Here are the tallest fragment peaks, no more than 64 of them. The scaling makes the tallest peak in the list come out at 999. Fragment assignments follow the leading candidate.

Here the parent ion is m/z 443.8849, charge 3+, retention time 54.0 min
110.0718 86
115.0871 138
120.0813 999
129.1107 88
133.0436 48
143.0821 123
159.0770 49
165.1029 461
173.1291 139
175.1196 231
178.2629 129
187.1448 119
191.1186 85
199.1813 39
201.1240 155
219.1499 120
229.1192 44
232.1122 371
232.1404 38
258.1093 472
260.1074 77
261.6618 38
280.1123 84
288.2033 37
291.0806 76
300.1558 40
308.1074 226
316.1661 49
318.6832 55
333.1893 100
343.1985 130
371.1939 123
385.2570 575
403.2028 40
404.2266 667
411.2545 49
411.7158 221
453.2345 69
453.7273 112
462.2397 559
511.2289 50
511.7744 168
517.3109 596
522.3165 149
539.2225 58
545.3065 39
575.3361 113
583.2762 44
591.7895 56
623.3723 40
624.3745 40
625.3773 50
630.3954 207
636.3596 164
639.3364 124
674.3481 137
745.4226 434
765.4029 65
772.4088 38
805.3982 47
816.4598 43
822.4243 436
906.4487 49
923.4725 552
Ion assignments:
y(1) +R	175.1196
y(2) +I	288.2033
y(3) +P	385.2570
y(4) +H	522.3165
y(4)^2	261.6618
y(5) +N	636.3596
y(5)^2	318.6832
y(6) +E	765.4029
y(7) +G	822.4243
y(7)^2	411.7158
y(8) +T	923.4725
y(8)^2	462.2397
y(9)^2 +V	511.7744
y(10)^2 +C[Carbamidomethyl]	591.7895
b(2) +FC[Carbamidomethyl]	308.1074
y(7)-NH3	805.3982
y(7)-NH3^2	403.2028
y(8)-NH3	906.4487
y(8)-H2O^2	453.2345
y(8)-NH3^2	453.7273
y(10)-NH3^2	583.2762
a(2)	280.1123
int(TG)	159.0770
int(VT-CO)	173.1291
int(VT)	201.1240
int(C[Carbamidomethyl]V-CO)	232.1122
int(C[Carbamidomethyl]V)	260.1074
imm H	110.0718
imm F	120.0813
imm C(cam)	133.0436
Top candidate: FC[Carbamidomethyl]VTGENHPIR
Est. probability: 99%
Lower-ranked matches: nothing close
Modified residues: carbamidomethylation on C2 | Formula: C57H88N18O17S | Intensity explained: 54% | Bonds covered: 10 of 10 | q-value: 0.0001 | From protein: Conjugal transfer protein E (trbE, Q2K2Q9) | Location: 206-216 | Protein's organism: Rhizobium etli | Neutral mass: 1328.633 Da
Probably co-isolated: AADLIATGR (2+), giving b(2) 143.0821, y(2) 232.1404, b(3) 258.1093, y(3) 333.1893, b(4) 371.1939, y(4) 404.2266, y(5) 517.3109, y(6) 630.3954, y(7) 745.4226, y(8) 816.4598

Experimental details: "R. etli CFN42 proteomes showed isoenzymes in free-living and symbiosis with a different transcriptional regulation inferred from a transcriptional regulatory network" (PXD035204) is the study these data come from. Taxonomy: Rhizobium etli CFN 42. Recorded for this sample: strain: CFN42; material: free-living cells; setting: free-living culture; time: 6 h growth; medium: minimal medium with ammonium chloride and succinate. Digestion of the proteins employed trypsin. Mass spectrometer: LTQ. Fragmentation method: HCD.